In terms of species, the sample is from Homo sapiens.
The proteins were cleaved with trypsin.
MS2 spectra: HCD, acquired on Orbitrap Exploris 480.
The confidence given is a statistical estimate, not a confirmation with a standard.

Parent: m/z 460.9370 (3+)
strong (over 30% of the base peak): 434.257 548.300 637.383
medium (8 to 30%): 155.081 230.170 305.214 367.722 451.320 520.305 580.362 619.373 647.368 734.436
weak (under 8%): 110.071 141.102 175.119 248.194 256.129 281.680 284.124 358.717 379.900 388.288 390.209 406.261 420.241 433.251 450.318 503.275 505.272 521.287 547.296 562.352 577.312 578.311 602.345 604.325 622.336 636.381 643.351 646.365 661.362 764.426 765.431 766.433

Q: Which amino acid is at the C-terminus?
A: Lysine, K.

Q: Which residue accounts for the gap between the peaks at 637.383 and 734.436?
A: Difference 97.053, in line with proline (P) (residue mass 97.053).

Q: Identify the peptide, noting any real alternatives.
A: (tmtpro)-ENVPGEK(tmtpro) [99%]

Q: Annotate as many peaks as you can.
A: 451.320: y1+ | 580.362: y2+ | 637.383: y3+ | 734.436: y4+ | 367.722: y4++ | 434.257: b1+ | 548.300: b2+ | 647.368: b3+ | 562.352: y2-H2O+ | 281.680: y2-H2O++ | 358.717: y4-H2O++ | 406.261: a1+ | 520.305: a2+ | 619.373: a3+ | 155.081: internal PG | 284.124: internal PGE | 305.214: intact tag

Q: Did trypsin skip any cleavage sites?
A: None.

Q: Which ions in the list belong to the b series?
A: b1, b2 and b3.

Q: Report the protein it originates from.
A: SH3 domain-binding glutamic acid-rich protein (SH3BGR, P55822), residues 114 to 120.